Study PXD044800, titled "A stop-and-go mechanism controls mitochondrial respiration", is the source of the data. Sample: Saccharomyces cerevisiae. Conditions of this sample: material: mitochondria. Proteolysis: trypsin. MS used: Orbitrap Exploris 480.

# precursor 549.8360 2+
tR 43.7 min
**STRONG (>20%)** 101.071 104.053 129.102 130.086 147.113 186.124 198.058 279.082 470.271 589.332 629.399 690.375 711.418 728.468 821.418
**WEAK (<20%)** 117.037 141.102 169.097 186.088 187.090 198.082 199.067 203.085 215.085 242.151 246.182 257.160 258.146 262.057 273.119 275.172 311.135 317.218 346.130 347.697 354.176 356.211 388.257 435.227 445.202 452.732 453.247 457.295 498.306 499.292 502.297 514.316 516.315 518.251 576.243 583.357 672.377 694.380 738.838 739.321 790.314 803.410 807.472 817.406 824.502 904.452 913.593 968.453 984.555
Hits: {"ANK(+57.02)VIQLQK": "90%"}
Modified residues: carbamidomethylation on K3; Chemical formula: C48H87N15O14; Observed mass: 1097.657 Da; Stretches of unproven order: none
Assigned peaks: 101.071 -> Imm-Q, 129.102 -> y1-H2O, 130.086 -> y1-NH3, 147.113 -> y1, 186.088 -> b2, 257.160 -> y2-H2O, 258.146 -> y2-NH3, 275.172 -> y2, 347.697 -> b6-NH3++, 354.176 -> b3-NH3, 356.211 -> b6++, 388.257 -> y3, 453.247 -> b4-NH3, 457.295 -> y7++, 470.271 -> b4, 498.306 -> y4-H2O, 499.292 -> y4-NH3, 514.316 -> y8++, 516.315 -> y4, 583.357 -> b5, 629.399 -> y5, 694.380 -> b6-NH3, 711.418 -> b6, 728.468 -> y6, 807.472 -> b7-NH3, 824.502 -> b7, 913.593 -> y7